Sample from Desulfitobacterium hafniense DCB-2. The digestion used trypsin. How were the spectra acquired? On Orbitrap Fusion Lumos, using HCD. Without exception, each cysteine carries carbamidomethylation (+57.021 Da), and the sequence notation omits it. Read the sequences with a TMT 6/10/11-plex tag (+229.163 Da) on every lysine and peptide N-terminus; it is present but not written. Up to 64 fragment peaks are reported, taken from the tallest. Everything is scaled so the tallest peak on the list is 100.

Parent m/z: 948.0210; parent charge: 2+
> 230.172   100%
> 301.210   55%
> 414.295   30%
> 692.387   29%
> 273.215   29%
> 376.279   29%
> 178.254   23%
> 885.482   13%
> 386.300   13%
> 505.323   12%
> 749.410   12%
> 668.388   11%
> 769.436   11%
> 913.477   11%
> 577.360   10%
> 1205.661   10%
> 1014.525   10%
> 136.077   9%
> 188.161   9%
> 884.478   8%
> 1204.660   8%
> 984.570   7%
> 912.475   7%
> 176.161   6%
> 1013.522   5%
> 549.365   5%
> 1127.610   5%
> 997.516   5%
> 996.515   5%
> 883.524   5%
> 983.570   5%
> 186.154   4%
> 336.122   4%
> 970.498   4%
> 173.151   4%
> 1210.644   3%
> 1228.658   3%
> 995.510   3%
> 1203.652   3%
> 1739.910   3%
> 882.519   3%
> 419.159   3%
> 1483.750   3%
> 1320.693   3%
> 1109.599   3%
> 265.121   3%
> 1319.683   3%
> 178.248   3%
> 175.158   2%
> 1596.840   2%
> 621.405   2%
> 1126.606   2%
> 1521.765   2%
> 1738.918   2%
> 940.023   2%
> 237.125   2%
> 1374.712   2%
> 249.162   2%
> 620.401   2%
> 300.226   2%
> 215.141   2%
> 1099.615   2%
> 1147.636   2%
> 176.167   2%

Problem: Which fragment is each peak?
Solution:
y(1) 376.279
y(2) 505.323
y(3) 668.388
y(4) 769.436
y(5) 882.519
y(6) 983.570
y(8) 1203.652
b(1) 301.210
b(2) 414.295
b(3) 577.360
b(4) 692.387
b(5) 749.410
b(6) 912.475
b(7) 1013.522
b(8) 1126.606
b(7)-H2O 995.510
a(1) 273.215
a(2) 386.300
a(3) 549.365
a(6) 884.478
int. TL 215.141
int. YT-CO 237.125
int. YT 265.121
int. YDG 336.122
imm(Y) 136.077
whole tag 230.172

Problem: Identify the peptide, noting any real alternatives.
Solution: ALYDGYTLTYEK, 99%

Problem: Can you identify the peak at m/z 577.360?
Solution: What appears at m/z 577.360 is b(3), namely the first 3 residues (ALY), charge 1+.